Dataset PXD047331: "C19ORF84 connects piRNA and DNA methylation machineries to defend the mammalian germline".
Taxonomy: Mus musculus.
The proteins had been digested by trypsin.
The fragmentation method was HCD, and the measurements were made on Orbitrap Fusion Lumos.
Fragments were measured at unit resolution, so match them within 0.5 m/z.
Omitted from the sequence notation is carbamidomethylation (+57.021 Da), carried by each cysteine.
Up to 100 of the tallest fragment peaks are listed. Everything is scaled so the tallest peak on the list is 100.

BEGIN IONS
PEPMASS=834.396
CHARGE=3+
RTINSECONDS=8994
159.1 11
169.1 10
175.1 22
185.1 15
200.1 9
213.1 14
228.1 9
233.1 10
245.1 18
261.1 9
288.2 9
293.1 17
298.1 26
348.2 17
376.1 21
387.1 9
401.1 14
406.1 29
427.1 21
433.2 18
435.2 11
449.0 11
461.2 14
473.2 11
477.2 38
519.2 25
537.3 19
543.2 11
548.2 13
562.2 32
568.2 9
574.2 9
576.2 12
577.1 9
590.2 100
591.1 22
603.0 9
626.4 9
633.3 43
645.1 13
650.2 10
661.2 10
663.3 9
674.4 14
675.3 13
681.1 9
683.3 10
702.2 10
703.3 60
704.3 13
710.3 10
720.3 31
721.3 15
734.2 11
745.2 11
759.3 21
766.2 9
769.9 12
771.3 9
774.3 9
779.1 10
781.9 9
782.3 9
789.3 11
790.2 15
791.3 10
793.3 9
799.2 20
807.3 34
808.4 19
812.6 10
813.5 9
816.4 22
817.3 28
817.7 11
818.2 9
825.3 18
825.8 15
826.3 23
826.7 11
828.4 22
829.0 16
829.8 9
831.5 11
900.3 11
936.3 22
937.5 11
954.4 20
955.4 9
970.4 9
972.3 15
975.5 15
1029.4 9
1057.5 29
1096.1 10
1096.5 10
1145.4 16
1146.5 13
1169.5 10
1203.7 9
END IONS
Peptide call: IFDWVEANLDESQM[+15.9949]SSPTFLR (high)
PTMs: oxidation on M14 | Chemical formula: C111H165N27O37S | Explained intensity: 30% | Backbone bonds with an ion: 14 of 20 | Protein's organism: Mus musculus | Measured neutral mass: 2500.166 Da
Fragment ions:
  159.1 imm(W)
  175.1 y1
  233.1 a2
  261.1 b2
  288.2 y2
  348.2 a3
  376.1 b3
  435.2 y3
  519.2 y4-NH3
  562.2 b4
  633.3 y5
  661.2 b5
  703.3 y6-NH3
  704.3 y6-NH3 iso1
  710.3 b12++
  720.3 y6
  721.3 y6 iso1
  774.3 b13++
  807.3 y7
  808.4 y7 iso1
  954.4 y8
  955.4 y8 iso1
  970.4 y17++
  975.5 b8
  1169.5 y10